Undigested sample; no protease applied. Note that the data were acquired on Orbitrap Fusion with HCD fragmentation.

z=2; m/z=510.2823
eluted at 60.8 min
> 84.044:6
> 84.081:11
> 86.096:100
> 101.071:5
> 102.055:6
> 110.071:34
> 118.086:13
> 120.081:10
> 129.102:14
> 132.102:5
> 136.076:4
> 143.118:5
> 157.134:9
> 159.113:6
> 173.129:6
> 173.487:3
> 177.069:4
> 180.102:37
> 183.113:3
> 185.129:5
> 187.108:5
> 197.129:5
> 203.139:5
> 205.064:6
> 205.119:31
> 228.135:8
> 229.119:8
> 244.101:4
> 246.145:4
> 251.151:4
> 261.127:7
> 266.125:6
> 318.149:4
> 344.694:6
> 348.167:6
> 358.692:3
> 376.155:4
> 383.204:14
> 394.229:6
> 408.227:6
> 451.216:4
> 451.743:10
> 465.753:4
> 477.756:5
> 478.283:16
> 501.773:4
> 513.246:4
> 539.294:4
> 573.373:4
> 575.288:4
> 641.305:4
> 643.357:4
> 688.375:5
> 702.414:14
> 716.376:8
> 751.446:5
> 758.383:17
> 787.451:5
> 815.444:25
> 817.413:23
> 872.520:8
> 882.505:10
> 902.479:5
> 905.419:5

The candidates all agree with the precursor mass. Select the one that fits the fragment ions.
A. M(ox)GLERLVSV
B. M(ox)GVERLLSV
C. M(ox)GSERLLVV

Candidate A, M(ox)GLERLVSV. b and y ions with a match: 13 for A, 8 for B and 5 for C.

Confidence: very high
Fragment annotation: immonium E-18 84.044; immonium L/I 86.096; immonium E 102.055; y1 118.086; a2 177.069; y2-18 187.108; b2 205.064; y2 205.119; b3 318.149; b6^2+ 358.692; b7^2+ 408.227; b8^2+ 451.743; precursor-64^2+ 478.283; precursor-17^2+ 501.773; b5-64 539.294; y5 573.373; y6 702.414; b6 716.376; b7-64 751.446; a7 787.451; b7 815.444; y8 872.520; b8 902.479
Looks chimeric with: LM(ox)DFIHQV (2+, m/z 509.76): y2 246.145; b2 261.127; b3 376.155; y3 383.204; y5 643.357; y6 758.383; y7 905.419